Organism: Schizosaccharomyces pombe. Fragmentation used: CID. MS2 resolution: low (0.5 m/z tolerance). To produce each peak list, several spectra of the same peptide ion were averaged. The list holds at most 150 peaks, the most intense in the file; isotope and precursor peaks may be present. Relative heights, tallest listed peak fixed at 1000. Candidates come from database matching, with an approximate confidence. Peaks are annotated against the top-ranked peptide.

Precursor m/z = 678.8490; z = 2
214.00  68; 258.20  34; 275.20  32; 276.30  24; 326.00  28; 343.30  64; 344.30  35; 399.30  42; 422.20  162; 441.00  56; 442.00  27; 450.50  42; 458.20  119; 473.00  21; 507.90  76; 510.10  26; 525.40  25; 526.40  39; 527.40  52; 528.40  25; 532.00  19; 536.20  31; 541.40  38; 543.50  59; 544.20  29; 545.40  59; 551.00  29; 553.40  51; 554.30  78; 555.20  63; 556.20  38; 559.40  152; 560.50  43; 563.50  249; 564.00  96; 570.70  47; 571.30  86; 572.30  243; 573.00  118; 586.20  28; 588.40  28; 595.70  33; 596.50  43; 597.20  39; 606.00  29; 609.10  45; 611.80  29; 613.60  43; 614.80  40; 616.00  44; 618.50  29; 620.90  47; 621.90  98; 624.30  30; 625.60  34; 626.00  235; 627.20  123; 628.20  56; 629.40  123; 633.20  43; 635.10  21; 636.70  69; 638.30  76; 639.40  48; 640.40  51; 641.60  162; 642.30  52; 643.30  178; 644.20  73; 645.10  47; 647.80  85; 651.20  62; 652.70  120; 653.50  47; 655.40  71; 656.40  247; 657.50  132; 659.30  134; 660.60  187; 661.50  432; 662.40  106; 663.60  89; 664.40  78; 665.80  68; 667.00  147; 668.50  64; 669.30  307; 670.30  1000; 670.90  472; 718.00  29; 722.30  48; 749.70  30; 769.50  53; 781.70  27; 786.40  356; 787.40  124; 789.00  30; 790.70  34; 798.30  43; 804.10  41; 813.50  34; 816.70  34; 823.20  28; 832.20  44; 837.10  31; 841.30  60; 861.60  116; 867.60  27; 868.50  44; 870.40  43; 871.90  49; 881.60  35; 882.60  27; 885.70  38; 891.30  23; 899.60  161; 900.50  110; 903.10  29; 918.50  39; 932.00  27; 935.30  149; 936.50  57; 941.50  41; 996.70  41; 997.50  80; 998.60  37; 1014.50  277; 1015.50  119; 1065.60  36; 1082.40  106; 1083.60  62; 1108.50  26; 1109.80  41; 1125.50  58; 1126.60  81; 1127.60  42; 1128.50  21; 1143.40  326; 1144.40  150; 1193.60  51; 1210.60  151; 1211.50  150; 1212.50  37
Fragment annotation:
b2: 214.00
y2: 275.20
y3: 422.20
b4: 458.20
b5-NH3: 554.30
y4: 559.40
y4 13C: 560.50
b5: 571.30
y9 2+: 572.30
y10 2+: 621.90
a6 or y5-NH3: 656.40
parent-H2O 2+: 670.30
y6: 786.40
y6 13C: 787.40
b7: 798.30
y7: 899.60
y7 13C: 900.50
b8-NH3: 918.50
b8: 935.30
y8: 1014.50
y8 13C: 1015.50
b9: 1082.40
b9 13C: 1083.60
y9-H2O: 1125.50
y9-NH3: 1126.60
y9-NH3 13C: 1127.60
y9: 1143.40
y9 13C: 1144.40
b10-NH3: 1193.60
b10: 1210.60
Ranking:
* NVEDILNHFQK [99%]
PTMs: none
Formula: C60H93N17O19
Theoretical neutral mass: 1355.6834 Da
Share of listed intensity explained: 38%
From protein: Coatomer subunit beta (sec26, Q9UUF7)
Position in protein: 346-356
Organism: Schizosaccharomyces pombe
Order not shown by the fragments: L6-N7